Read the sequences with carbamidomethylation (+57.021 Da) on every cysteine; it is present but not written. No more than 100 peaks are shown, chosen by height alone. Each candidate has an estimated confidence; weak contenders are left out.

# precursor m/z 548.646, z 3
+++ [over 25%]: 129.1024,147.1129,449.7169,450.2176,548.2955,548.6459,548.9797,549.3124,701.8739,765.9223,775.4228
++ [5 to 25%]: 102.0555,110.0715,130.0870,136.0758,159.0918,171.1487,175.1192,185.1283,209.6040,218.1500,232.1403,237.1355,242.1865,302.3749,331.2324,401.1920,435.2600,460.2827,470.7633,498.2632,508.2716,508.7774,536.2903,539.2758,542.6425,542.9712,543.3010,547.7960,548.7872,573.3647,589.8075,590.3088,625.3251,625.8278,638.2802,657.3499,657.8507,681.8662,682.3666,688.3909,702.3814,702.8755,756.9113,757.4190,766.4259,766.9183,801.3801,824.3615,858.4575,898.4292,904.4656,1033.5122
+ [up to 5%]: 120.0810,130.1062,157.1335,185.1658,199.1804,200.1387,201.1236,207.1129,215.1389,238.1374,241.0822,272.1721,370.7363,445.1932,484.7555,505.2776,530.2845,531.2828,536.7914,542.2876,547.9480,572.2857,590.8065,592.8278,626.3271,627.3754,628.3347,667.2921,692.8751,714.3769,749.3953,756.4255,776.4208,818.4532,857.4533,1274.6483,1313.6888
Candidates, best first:
- LKKLQEESDLELAK (99%)
PTMs: none | Molecular formula: C72H126N18O25 | Calculated mass: 1642.9142 Da | Matched intensity: 51% | Backbone bonds with an ion: 12 of 13 | Taxon: Homo sapiens | Stretches of unproven order: L4-Q5
Identified fragments:
mz,ion
147.1129,y1
218.1500,y2
331.2324,y3
460.2827,y4
573.3647,y5
688.3909,y6
775.4228,y7
904.4656,y8
1033.5122,y9
1274.6483,y11
701.8739,y12^2
765.9223,y13^2
242.1865,b2
370.7363,b6^2
435.2600,b7^2
536.2903,b9^2
592.8278,b10^2
1313.6888,b11
657.3499,b11^2
129.1024,y1-H2O
130.0870,y1-NH3
200.1387,y2-H2O
201.1236,y2-NH3
757.4190,y7-H2O
572.2857,y10-H2O^2
692.8751,y12-H2O^2
756.9113,y13-H2O^2
542.6425,prec-H2O^3
548.6459,prec^3
445.1932,int ESDL
102.0555,Imm-E
130.1062,y1-H2O 13C
536.7914,b9^2 13C
548.9797,prec^3 13C
549.3124,prec^3 13C2
657.8507,b11^2 13C
702.3814,y12^2 13C
766.4259,y13^2 13C
776.4208,y7 13C

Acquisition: Species of origin: Homo sapiens. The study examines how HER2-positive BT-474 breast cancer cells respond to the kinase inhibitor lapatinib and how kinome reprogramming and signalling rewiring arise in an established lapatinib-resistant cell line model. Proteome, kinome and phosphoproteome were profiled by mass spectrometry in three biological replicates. Sample conditions: material: cultured breast cancer cells. Digestion of the proteins employed trypsin. Dissociation method: HCD.